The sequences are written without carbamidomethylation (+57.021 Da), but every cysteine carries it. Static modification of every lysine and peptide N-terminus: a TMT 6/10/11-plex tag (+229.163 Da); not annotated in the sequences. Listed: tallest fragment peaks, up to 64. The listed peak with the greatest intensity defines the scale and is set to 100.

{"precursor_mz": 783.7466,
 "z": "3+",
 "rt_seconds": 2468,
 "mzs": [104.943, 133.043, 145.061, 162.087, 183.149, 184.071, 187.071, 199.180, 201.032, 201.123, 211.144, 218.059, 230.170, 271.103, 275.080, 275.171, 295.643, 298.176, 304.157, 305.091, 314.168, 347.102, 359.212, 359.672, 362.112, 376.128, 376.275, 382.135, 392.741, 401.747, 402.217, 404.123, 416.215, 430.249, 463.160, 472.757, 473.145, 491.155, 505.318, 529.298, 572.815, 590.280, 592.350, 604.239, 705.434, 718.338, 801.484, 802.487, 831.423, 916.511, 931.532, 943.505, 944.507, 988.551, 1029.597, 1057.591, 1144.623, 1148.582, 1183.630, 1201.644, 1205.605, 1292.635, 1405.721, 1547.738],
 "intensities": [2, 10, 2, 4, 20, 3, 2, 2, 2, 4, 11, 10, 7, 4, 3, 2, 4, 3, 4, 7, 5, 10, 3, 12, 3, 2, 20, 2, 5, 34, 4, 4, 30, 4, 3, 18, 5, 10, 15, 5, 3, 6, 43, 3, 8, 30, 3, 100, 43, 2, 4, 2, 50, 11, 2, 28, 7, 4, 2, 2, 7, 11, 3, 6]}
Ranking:
1. EACQLLISGCGEPLSEK, 99%
Formula: C94[13C]8H171N23[15N]2O33S2; Matched intensity: 81%; Backbone bonds with an ion: 16 of 16; Stretches of unproven order: none
Annotation: 133.043 immonium C(cam) | 145.061 internal SG | 183.149 internal PL-CO | 187.071 internal GE | 201.123 internal IS | 211.144 internal PL | 218.059 internal GC | 230.170 tag ion | 275.080 internal GCG | 298.176 internal PLS | 305.091 internal SGC | 347.102 internal CGE | 359.212 b1+ | 362.112 internal SGCG | 376.275 y1+ | 392.741 y5-H2O++ | 401.747 y5++ | 404.123 internal GCGE | 430.249 b2+ | 505.318 y2+ | 590.280 b3+ | 592.350 y3+ | 705.434 y4+ | 718.338 b4+ | 802.487 y5+ | 831.423 b5+ | 916.511 a6+ | 931.532 y6+ | 944.507 b6+ | 988.551 y7+ | 1029.597 a7+ | 1057.591 b7+ | 1144.623 b8+ | 1148.582 y8+ | 1183.630 b9-H2O+ | 1201.644 b9+ | 1205.605 y9+ | 1292.635 y10+ | 1405.721 y11+ | 1547.738 b12+

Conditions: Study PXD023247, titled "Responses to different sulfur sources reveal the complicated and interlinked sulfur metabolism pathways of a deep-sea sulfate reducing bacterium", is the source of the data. The sample was obtained from Oceanidesulfovibrio marinus. Conditions of this sample: run type: fraction series; strain: CS1; material: cells. Digest: trypsin. Fragmentation: HCD; instrument: Q Exactive Plus.